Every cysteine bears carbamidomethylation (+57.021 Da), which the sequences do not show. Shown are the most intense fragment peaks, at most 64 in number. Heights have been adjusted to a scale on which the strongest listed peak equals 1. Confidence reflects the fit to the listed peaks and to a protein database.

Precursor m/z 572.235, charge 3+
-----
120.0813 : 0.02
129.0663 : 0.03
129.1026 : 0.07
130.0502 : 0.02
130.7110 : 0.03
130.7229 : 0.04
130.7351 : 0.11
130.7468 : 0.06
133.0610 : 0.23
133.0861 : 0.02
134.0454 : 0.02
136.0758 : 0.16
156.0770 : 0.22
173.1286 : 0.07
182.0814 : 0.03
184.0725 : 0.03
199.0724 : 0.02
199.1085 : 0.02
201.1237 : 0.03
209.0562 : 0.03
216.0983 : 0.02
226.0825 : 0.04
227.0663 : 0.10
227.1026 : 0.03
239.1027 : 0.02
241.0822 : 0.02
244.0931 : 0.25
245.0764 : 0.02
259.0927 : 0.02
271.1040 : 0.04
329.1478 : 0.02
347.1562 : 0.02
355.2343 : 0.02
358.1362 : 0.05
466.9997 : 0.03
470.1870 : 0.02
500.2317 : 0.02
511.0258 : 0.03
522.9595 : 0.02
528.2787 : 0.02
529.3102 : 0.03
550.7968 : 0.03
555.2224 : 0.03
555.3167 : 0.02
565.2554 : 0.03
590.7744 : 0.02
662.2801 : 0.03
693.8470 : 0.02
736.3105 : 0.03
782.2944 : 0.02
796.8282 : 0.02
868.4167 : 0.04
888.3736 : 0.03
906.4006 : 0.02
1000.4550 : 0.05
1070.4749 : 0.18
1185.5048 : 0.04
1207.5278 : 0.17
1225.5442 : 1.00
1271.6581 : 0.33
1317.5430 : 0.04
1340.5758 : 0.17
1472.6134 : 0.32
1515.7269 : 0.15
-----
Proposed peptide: DQMDPEQDREISDH
Conf.: 99%
PTMs: none; Elemental formula: C67H103N21O30S; Calculated monoisotopic mass: 1713.6900 Da; Backbone bonds with an ion: 7 of 13; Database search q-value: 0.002; Protein: DNA replication licensing factor MCM3 (MCM3, P25205); Species: Homo sapiens; Residues the ladder does not order: D1-Q2, P5-E6, Q7-I11
Annotated peaks: y1 = 156.0770 | internal IS-CO = 173.1286 | internal PE-CO = 199.1085 | internal IS = 201.1237 | a2 = 216.0983 | b2-H2O = 226.0825 | b2-NH3 = 227.0663 | internal PE = 227.1026 | b2 = 244.0931 | y2 = 271.1040 | y3 = 358.1362 | internal DPEQ = 470.1870 | y8²⁺ = 500.2317 | y11-NH3²⁺ = 662.2801 | y12²⁺ = 736.3105 | y10-H2O = 1207.5278 | y10 = 1225.5442 | y11 = 1340.5758

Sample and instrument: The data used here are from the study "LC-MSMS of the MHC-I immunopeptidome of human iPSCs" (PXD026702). Taxon: Homo sapiens. Recorded for this sample: strain: Fibro-iPSC; material: cells; treatment: untreated; extract: MHC class I immunoprecipitation (W6/32). Sample preparation did not include digestion with a protease. The peptides were measured on Q Exactive HF.